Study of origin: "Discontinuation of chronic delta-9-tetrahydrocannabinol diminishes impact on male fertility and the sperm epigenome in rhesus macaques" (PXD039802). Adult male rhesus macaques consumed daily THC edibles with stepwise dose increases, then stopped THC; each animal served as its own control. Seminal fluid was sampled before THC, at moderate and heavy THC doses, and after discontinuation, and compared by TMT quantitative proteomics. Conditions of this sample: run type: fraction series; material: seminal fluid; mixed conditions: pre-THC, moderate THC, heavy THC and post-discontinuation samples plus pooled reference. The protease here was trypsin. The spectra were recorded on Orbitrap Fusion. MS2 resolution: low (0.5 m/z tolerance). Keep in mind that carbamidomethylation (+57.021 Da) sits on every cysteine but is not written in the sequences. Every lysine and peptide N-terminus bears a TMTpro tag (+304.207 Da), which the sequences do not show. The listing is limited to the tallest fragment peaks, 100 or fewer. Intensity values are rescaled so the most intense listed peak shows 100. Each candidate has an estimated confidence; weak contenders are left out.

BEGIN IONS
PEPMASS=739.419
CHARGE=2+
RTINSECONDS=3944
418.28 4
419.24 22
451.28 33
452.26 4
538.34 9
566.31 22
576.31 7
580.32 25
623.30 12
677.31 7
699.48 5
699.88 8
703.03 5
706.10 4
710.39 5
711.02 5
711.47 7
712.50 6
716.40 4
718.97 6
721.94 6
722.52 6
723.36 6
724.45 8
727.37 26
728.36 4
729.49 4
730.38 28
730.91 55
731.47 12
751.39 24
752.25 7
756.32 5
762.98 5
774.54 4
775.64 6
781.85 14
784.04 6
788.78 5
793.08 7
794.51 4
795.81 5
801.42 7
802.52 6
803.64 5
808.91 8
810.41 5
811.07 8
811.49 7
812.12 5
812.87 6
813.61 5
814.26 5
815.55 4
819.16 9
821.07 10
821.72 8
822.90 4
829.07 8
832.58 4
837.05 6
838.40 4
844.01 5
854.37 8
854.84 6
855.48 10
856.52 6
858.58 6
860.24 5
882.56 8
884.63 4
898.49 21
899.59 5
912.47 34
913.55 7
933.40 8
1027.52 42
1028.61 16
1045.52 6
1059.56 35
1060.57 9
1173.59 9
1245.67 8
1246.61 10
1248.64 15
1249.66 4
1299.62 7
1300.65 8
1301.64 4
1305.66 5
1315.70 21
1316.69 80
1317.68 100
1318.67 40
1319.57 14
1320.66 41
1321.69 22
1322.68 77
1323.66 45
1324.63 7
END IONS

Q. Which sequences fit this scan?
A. NFGQFEK
How sure: secure, 99%
Also possible: -

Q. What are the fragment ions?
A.
mz,ion
1027.52,b6
1059.56,y6
912.47,y5
451.28,y1
730.38,precursor-18^2
727.37,y3
580.32,y2
751.39,b4
566.31,b2
419.24,b1
898.49,b5
1028.61,b6 13C
623.30,b3
855.48,y4
538.34,a2
1060.57,y6 13C
752.25,b4 13C
913.55,y5 13C
856.52,y4 13C
710.39,y3-17
899.59,b5 13C
452.26,y1 13C
838.40,y4-17
728.36,y3 13C

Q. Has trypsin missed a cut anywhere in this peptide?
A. No site was missed.